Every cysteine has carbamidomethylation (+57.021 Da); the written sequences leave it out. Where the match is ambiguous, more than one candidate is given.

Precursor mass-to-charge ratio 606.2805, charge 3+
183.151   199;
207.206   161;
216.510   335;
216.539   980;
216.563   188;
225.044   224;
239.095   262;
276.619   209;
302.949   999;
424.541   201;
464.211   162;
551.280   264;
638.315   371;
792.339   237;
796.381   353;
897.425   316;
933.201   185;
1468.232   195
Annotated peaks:
551.280,y5
638.315,y6
796.381,y8
897.425,y9
792.339,b8
Match: SRTGSESSQTGTSTTSSR, 0.90
Mods: none; Matched intensity: 26%; Cleavages seen: 5 of 17; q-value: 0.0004; From protein: Eukaryotic translation initiation factor 4B (EIF4B, P23588); Order not shown by the fragments: S1-S8, G11-T12, T14-R18

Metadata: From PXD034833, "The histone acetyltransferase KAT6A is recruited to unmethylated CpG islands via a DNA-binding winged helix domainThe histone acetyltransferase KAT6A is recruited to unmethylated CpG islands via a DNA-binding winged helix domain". The material is from Homo sapiens. Experimental condition: strain: HEK293; material: cells; extract: FLAG immunoprecipitation. The digest was prepared with trypsin. Instrument used: Q Exactive HF. Fragmentation used: HCD.